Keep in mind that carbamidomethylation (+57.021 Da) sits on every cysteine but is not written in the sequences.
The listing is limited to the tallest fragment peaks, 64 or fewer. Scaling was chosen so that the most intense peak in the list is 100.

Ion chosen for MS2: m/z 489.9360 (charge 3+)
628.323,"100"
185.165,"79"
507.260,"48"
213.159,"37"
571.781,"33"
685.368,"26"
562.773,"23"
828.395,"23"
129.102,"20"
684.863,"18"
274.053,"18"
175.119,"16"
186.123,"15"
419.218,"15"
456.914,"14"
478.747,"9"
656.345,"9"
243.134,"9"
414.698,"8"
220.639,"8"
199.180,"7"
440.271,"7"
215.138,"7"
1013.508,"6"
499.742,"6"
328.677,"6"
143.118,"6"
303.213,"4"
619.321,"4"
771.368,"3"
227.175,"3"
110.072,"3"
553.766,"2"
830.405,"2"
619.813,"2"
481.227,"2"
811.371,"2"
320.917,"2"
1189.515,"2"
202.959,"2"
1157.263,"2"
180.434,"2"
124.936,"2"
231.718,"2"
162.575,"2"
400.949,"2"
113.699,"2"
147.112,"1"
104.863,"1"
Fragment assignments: 175.119 y1, 303.213 y2, 440.271 y3, 220.639 y3++, 656.345 y5, 328.677 y5++, 771.368 y6, 828.395 y7, 414.698 y7++, 478.747 y8++, 1013.508 y9, 507.260 y9++, 571.781 y10++, 628.323 y11++, 419.218 y11+++, 684.863 y12++, 456.914 y12+++, 213.159 b2, 811.371 y7-NH3, 562.773 y10-H2O++, 619.321 y11-H2O++, 619.813 y11-NH3++, 185.165 a2, 186.123 int. GK, 199.180 int. LL-CO, 215.138 int. LQ[Deamidated]-CO, 227.175 int. LL, 243.134 int. LQ[Deamidated], 110.072 Imm-H, 685.368 y12++ isotope
Candidate sequences:
  VLLQ[Deamidated]GKGDSEHKR 99%
PTMs: deamidation on Q4; Mass error: +1.4 ppm; Matched intensity: 88%; Backbone bonds with an ion: 11 of 12; Source protein: Myosin-9 (MYH9, P35579); Protein positions: 1235-1247; Organism: Homo sapiens; Residues the ladder does not order: S9-E10

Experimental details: The sample originates from Homo sapiens. Conditions of this sample: strain: HUVEC; material: endothelial cell lysate immunoprecipitate; genotype: p130Cas 15F mutant overexpression; treatment: VEGF; time: 30 min; extract: p130Cas IP; method: nanoLC-MS/MS Q Exactive, label-free DDA. The digestion used trypsin. The fragments were produced by HCD.